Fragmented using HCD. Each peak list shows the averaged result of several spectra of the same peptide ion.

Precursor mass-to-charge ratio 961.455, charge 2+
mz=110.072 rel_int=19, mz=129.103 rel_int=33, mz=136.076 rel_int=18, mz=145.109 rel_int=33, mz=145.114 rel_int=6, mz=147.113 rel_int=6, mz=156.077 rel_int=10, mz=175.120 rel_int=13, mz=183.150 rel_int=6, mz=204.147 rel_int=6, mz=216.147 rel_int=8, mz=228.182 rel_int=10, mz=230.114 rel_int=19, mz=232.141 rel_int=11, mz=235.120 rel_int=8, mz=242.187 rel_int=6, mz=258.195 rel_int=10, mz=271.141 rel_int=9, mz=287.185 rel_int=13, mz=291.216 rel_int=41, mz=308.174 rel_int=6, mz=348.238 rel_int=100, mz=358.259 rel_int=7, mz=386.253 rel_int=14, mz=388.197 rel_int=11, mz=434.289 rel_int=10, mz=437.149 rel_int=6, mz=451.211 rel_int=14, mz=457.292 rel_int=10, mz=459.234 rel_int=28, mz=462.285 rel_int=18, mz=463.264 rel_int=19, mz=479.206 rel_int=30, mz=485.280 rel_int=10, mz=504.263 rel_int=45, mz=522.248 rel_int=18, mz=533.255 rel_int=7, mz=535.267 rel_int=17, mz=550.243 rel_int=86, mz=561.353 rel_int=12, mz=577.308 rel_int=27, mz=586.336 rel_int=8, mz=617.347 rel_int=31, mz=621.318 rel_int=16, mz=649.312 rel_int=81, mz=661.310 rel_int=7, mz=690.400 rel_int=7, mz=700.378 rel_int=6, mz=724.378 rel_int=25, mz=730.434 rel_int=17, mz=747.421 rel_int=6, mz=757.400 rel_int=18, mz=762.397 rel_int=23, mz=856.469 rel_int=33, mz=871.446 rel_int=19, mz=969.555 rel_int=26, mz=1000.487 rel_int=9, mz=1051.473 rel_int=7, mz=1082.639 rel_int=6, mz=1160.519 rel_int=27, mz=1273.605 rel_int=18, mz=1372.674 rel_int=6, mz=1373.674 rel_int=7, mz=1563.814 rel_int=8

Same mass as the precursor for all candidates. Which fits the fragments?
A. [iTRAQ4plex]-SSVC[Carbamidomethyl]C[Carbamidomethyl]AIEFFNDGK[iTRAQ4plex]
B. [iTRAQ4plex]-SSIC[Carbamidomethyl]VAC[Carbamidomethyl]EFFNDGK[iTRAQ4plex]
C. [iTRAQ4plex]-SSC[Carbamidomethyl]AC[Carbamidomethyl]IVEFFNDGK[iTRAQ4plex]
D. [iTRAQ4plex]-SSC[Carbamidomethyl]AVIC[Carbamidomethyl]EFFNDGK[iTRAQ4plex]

Option D. Count of matched b and y ions: 9 for A, 11 for B, 12 for C and 16 for D.

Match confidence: 0.99
Identified fragments: 145.109 intact tag | 204.147 a_1 | 232.141 b_1 | 291.216 y_1 | 348.238 y_2 | 437.149 internal C[Carbamidomethyl]EF | 451.211 a_3 | 463.264 y_3 | 479.206 b_3 | 522.248 a_4 | 550.243 b_4 | 577.308 y_4 | 621.318 a_5 | 649.312 b_5 | 724.378 y_5 | 762.397 b_6 | 871.446 y_6 | 1000.487 y_7 | 1051.473 b_8 | 1160.519 y_8 | 1273.605 y_9 | 1372.674 y_10 | 1373.674 y_10 isotope